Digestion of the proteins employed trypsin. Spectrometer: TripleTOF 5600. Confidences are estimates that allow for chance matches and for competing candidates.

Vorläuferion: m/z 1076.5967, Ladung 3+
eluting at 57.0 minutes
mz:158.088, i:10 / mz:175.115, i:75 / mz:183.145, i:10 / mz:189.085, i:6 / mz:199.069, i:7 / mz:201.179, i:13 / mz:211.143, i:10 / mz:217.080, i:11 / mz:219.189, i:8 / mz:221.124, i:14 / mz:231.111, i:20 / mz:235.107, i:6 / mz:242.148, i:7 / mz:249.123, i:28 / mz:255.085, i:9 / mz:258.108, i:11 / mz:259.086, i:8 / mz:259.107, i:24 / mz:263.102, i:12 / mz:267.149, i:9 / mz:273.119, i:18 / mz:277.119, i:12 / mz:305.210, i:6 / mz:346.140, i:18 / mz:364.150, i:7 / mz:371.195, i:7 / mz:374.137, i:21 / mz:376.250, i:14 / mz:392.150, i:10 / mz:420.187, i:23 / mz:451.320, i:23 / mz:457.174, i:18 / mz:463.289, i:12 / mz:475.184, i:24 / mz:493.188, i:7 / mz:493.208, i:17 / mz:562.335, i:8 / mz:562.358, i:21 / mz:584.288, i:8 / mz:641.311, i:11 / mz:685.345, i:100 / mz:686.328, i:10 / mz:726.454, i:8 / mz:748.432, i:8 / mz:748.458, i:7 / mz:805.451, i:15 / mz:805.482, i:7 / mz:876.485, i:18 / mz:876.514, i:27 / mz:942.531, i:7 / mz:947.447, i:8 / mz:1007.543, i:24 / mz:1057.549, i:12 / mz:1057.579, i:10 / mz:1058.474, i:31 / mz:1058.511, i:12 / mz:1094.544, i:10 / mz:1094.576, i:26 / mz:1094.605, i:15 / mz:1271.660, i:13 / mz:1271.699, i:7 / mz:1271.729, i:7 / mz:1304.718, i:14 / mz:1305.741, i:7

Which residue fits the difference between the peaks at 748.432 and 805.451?
The observed gap, 57.019, agrees with the residue mass of glycine (G), 57.021.

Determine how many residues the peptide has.
The peptide has 24 residues.

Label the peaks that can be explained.
451.320 -> y1 +K(+304.21); 726.454 -> y3 +FQ; 942.531 -> y5 +SE; 1057.549 -> y6 +D; 376.250 -> b1 +(+304.21)-A; 463.289 -> b2 +S; 562.358 -> b3 +V; 748.432 -> b4 +W; 805.451 -> b5 +G; 876.485 -> b6 +A; 1007.543 -> b7 +M; 1094.576 -> b8 +S; 1304.718 -> b10 +PI; 371.195 -> IQE internal

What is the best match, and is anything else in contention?
1) (+304.21)-ASVWGAMSPIIQEVALNVDSEFQK(+304.21) (prob. 99%)

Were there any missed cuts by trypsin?
There are none.

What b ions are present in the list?
b1, b2, b3, b4, b5, b6, b7, b8 and b10.